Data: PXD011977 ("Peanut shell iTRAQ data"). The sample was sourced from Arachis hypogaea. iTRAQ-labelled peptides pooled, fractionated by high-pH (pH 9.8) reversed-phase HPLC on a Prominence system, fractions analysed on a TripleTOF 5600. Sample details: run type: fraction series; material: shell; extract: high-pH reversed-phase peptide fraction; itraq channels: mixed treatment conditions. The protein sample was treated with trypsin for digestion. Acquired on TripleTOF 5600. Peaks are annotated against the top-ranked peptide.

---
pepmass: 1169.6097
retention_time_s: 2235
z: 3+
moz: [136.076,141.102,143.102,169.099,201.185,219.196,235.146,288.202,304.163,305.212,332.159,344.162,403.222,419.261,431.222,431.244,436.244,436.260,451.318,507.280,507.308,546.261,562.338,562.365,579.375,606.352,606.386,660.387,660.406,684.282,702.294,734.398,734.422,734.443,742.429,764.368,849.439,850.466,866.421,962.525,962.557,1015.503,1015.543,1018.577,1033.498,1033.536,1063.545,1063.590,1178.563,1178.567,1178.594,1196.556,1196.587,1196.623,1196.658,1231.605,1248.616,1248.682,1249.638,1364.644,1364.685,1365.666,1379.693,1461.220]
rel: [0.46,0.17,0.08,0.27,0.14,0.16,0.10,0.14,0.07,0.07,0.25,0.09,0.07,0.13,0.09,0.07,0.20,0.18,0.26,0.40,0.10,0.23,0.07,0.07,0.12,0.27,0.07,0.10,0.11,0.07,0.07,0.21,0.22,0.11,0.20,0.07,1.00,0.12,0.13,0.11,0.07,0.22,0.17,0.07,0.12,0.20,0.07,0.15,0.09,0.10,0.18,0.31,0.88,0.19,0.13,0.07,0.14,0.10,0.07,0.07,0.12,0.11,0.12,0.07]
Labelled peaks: 136.08 = Y immonium; 141.10 = int. PA-CO; 169.10 = int. PA; 305.21 = intact tag; 332.16 = int. YPA; 436.26 = b1; 451.32 = y1; 507.28 = b2; 579.38 = y2; 606.35 = b3; 734.42 = b4; 742.43 = y3; 849.44 = b5; 962.53 = y5; 1015.50 = b7-H2O; 1033.54 = b7; 1063.55 = y16-NH3²⁺; 1063.59 = y6; 1178.59 = b8-H2O; 1196.59 = b8; 1231.61 = y8-NH3; 1364.69 = b10; 1379.69 = y9
Match: [iTRAQ8plex]-MAVQDPSYPAYVDSSVIMGQTGYYQK[iTRAQ8plex]
Estimated probability: 0.99
Could also be: nothing close
PTMs: an iTRAQ 8-plex tag on the N-terminus and an iTRAQ 8-plex tag on K26
Chemical formula: C143[13C]14H240N36[15N]2O48S2
Monoisotopic mass: 3505.7359 Da
Mass error: +20.3 ppm
Share of listed intensity explained: 56%
Bonds covered: 14 of 25
Order taken from the database: P6-S7, P9-A10, Y11-I17, M18-Q20, G22-Y23